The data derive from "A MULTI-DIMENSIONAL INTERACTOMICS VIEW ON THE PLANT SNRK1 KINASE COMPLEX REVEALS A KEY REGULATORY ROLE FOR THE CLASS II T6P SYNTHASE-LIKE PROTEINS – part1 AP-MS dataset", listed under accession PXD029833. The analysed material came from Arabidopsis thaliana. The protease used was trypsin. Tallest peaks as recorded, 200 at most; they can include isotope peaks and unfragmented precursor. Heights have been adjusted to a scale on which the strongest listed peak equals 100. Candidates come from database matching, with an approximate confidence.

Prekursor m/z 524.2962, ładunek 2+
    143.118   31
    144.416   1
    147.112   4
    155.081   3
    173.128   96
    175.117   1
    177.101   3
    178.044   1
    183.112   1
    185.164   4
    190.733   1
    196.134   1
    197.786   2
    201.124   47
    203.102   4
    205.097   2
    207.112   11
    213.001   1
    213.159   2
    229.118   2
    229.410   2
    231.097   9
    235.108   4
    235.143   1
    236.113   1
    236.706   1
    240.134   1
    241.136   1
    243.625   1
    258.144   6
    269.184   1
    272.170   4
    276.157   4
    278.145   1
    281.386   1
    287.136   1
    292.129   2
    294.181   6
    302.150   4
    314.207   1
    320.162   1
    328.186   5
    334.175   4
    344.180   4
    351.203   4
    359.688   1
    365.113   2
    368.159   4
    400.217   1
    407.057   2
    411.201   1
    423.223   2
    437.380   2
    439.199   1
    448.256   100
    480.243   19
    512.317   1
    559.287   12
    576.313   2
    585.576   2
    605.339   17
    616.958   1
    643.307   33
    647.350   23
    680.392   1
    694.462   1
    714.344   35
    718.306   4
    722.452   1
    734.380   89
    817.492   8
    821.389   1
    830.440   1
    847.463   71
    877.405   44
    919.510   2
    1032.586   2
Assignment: SLLSAQPGFK - confident
Modified residues: none
Elemental formula: C48H78N12O14
Theoretical neutral mass: 1046.5760 Da
Precursor mass error: +1.7 ppm
Bond coverage: 8 of 9
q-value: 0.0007
Observed mass: 1046.578 Da
Order not fixed by the main ion series: S1-L2
What each peak is: 147.112 -> y1 | 155.081 -> internal-PG | 173.128 -> a2 | 177.101 -> internal-GF-CO | 183.112 -> b2-H2O | 201.124 -> b2 | 205.097 -> internal-GF | 287.136 -> internal-SAQ | 294.181 -> y2 | 302.150 -> internal-PGF | 314.207 -> b3 | 334.175 -> y3-NH3 | 351.203 -> y3 | 400.217 -> internal-LSAQ | 448.256 -> y4 | 559.287 -> y5-NH3 | 576.313 -> y5 | 647.350 -> y6 | 734.380 -> y7 | 830.440 -> y8-NH3 | 847.463 -> y8